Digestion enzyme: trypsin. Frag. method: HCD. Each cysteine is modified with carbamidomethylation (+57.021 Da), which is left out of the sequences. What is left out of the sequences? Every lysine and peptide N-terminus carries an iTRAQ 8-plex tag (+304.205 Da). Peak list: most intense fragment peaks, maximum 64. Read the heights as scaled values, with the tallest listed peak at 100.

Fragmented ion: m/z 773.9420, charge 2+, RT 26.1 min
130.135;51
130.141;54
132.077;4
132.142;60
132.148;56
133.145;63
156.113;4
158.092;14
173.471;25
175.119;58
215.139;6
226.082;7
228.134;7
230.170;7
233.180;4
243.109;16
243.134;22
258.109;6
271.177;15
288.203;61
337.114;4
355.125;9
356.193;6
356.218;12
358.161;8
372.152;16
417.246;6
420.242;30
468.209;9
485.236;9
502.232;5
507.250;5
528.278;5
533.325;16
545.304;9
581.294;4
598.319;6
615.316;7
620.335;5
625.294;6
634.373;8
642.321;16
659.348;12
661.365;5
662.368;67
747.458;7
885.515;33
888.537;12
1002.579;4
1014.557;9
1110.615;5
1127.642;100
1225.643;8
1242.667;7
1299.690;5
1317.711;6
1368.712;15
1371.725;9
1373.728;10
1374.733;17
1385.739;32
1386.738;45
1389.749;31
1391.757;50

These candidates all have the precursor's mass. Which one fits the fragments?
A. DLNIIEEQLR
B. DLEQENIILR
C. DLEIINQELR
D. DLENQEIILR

The answer is C. Number of matched b and y ions: 8 for A, 8 for B, 13 for C and 8 for D.

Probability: 99%
Identified fragments:
158.092  y1-NH3
175.119  y1
271.177  y2-NH3
288.203  y2
356.193  internal-INQ
356.218  internal-LEI
372.152  internal-NQE
417.246  y3
420.242  b1
485.236  internal-INQE
528.278  y4-NH3
533.325  b2
545.304  y4
634.373  a3
642.321  y5-NH3
659.348  y5
662.368  b3
885.515  y7
888.537  b5
1002.579  b6
1014.557  y8
1110.615  y9-NH3
1127.642  y9